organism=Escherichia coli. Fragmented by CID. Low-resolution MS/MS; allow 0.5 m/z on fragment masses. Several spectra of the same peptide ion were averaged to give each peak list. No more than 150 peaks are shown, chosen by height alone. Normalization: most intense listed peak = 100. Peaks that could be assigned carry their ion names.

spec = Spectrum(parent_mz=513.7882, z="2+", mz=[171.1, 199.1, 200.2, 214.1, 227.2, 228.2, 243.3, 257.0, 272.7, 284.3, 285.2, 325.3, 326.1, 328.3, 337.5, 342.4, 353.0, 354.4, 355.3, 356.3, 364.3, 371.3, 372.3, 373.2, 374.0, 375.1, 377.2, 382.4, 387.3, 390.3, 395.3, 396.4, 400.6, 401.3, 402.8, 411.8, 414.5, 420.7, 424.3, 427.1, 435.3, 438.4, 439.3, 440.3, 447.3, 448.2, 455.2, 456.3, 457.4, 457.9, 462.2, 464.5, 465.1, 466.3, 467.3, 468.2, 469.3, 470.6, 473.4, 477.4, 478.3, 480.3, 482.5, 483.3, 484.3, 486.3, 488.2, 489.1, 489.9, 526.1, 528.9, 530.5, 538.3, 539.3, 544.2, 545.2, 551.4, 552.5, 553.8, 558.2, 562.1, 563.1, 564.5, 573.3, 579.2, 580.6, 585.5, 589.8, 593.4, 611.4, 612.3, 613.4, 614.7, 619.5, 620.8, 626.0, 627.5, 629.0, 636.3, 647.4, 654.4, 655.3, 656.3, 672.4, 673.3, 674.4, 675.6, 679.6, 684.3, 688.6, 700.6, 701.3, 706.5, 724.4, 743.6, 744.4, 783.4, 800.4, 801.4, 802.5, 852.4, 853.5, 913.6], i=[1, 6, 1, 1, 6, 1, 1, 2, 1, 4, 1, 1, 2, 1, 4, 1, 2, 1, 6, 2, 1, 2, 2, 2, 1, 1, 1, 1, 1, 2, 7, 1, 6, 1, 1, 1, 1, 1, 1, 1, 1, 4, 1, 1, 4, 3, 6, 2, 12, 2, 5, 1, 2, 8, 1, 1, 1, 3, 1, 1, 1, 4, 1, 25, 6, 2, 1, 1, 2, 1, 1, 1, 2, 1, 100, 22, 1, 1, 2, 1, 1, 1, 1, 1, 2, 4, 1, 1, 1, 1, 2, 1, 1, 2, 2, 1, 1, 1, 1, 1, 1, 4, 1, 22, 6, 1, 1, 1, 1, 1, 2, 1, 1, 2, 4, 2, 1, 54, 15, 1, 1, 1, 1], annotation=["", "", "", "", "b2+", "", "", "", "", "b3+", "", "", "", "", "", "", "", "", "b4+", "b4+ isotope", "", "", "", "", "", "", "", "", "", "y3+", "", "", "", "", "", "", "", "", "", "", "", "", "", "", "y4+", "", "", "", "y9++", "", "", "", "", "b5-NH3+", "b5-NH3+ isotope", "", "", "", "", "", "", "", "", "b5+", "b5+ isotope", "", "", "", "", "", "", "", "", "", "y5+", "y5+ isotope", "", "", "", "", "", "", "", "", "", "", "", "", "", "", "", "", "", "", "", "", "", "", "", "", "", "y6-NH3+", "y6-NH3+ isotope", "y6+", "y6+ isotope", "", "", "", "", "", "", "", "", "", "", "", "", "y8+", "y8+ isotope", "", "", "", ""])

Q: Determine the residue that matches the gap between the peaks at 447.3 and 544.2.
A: The match is proline (P): gap 96.9, residue mass 97.1.

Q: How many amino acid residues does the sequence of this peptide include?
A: The peptide has 10 residues.

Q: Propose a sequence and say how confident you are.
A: LLGAQPGSQR [secure, 99%]

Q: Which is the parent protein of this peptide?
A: RecBCD enzyme subunit RecD (recD, P04993), residues 243 to 252.

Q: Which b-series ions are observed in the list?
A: b2, b3, b4 and b5.

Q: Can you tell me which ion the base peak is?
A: Peak at m/z 544.2, assigned y5+: the last 5 residues (PGSQR), charge 1+.

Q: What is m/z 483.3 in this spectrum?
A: m/z 483.3 represents b5+, namely the first 5 residues (LLGAQ), charge 1+.